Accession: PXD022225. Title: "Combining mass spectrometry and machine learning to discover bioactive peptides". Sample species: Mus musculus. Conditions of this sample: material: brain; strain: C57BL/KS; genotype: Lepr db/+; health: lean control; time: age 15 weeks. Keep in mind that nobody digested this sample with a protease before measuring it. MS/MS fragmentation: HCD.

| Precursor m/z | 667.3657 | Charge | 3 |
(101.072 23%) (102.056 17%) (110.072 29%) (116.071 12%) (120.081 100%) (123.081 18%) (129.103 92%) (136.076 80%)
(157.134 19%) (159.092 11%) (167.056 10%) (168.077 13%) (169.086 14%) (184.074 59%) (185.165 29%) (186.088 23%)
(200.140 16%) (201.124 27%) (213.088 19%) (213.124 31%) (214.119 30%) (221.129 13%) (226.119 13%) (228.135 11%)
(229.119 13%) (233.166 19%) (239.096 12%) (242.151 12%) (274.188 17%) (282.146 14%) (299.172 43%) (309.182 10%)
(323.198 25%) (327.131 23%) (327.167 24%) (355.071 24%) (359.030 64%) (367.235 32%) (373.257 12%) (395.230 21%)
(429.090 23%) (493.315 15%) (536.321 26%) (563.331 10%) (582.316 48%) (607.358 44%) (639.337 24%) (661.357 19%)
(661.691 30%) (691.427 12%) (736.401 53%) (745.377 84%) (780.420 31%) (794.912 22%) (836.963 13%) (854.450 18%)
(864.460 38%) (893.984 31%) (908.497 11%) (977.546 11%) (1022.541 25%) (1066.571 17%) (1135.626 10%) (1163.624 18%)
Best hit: QGLIVPDNPPYDKGAFRI (confident)
Modified residues: none
Mass error: +11.3 ppm
Share of listed intensity explained: 37%
Bonds covered: 9 of 17
Taxon: Mus musculus
Order not fixed by the main ion series: Q1-G2, P6-D7, P10-D12, G14-I18
Identified fragments: a1 = 101.072, imm. F = 120.081, imm. Y = 136.076, b2-18 = 168.077, b2 = 186.088, b3-17 = 282.146, b3 = 299.172, internal-PDN = 327.131, b4-17 = 395.230, b5-18 = 493.315, y5 = 563.331, y10^2+ = 582.316, y11^2+ = 639.337, precursor-18^3+ = 661.357, precursor-17^3+ = 661.691, y6 = 691.427, y13^2+ = 745.377, y14^2+ = 794.912, y9 = 1066.571, y10 = 1163.624